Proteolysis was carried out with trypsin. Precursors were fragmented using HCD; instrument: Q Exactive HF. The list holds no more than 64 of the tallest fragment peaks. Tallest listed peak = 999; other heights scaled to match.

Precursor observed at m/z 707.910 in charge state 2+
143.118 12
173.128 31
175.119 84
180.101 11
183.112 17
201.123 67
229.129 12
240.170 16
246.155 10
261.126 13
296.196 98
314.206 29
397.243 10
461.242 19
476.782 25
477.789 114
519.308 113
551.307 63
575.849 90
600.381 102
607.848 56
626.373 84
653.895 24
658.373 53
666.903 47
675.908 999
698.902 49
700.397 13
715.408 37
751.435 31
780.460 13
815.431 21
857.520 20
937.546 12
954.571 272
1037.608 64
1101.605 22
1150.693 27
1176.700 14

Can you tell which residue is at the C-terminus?
R, arginine.

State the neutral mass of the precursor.
1413.805 Da. Working: subtract the proton mass 1.00728 from the m/z, then multiply by 2.

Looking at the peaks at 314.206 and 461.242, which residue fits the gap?
For a gap of 147.036, the match is methionine (M) with oxidation, with residue mass 147.035.

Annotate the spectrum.
175.119: y1, 246.155: y2, 600.381: y5, 715.408: y6, 857.520: y7, 954.571: y8, 477.789: y8^2, 1101.605: y9, 551.307: y9^2, 607.848: y10^2, 658.373: y11^2, 201.123: b2, 314.206: b3, 461.242: b4, 815.431: b7, 229.129: y2-NH3, 937.546: y8-NH3, 1037.608: y9-CH4SO, 519.308: y9-CH4SO^2, 1150.693: y10-CH4SO, 575.849: y10-CH4SO^2, 626.373: y11-CH4SO^2, 183.112: b2-H2O, 296.196: b3-H2O, 397.243: b4-CH4SO, 751.435: b7-CH4SO, 1176.700: b11-CH4SO, 173.128: a2, 675.908: precursor-CH4SO^2, 698.902: precursor-H2O^2, 240.170: internal PK(+14.02), 261.126: internal IM(+15.99)

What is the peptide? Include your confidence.
VTIM(+15.99)PK(+14.02)DIQLAR, high, 90%